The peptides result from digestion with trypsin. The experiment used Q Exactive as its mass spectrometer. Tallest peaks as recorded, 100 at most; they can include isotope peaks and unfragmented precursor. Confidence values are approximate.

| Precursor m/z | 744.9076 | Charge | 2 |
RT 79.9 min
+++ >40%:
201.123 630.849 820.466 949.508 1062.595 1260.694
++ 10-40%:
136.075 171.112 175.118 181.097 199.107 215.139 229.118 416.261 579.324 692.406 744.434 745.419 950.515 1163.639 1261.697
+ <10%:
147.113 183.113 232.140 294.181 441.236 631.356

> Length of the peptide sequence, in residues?
The peptide is 13 residues long.

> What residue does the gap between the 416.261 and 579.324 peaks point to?
With a residue mass of 163.063, tyrosine (Y) matches the gap of 163.063.

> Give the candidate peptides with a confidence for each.
DIPTIEQLYALGR 0.99

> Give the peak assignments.
y1+: 175.118
y2+: 232.140
y4+: 416.261
y5+: 579.324
y6+: 692.406
y7+: 820.466
y8+: 949.508
y9+: 1062.595
y10+: 1163.639
y11+: 1260.694
y11++: 630.849
b2+: 229.118
a2+: 201.123
internal-LG: 171.112
internal-PT-H2O: 181.097
internal-PT: 199.107
internal-TI: 215.139
internal-PTIE: 441.236
immonium Y: 136.075
y11++ M+1: 631.356
y8+ M+1: 950.515
y11+ M+1: 1261.697

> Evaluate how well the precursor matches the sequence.
From the calculated m/z, 744.9065, an error of +1.5 ppm follows.

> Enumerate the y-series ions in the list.
y1, y2, y4, y5, y6, y7, y8, y9, y10 and y11.